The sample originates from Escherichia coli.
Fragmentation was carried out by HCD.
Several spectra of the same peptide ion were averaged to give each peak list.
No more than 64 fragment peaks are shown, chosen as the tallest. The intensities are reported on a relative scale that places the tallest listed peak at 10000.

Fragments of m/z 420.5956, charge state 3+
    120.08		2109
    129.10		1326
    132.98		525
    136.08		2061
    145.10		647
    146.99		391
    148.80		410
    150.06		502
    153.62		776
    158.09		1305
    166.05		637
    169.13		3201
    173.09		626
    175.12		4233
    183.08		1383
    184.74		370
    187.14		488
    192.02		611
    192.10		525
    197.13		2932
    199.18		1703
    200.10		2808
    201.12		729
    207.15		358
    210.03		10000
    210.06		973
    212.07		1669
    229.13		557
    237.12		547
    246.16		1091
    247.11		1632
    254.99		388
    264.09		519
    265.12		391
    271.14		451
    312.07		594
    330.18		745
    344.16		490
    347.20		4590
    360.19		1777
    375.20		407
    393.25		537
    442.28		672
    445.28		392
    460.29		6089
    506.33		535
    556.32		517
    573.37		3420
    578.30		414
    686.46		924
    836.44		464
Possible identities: {"YTLPVLILTAR": "very strong"}
Modified residues: none
Elemental formula: C60H102N14O15
Theoretical neutral mass: 1258.7649 Da
Protein match: Transcriptional regulatory protein BasR (basR, P30843)
Position in protein: 71-81
Order not shown by the fragments: Y1-T2, L3-V5
Marked peaks: y1 +R = 175.12, y2 +A = 246.16, y3 +T = 347.20, y4 +L = 460.29, y5 +I = 573.37, y6 +L = 686.46, b2 +YT = 265.12, y1-NH3 = 158.09, y2-NH3 = 229.13, y3-NH3 = 330.18, y4-H2O = 442.28, b2-H2O = 247.11, b3-H2O = 360.19, b5-H2O = 556.32, a2 = 237.12, internal TA-CO = 145.10, internal PV-CO = 169.13, internal TA = 173.09, internal PV = 197.13, imm. Y = 136.08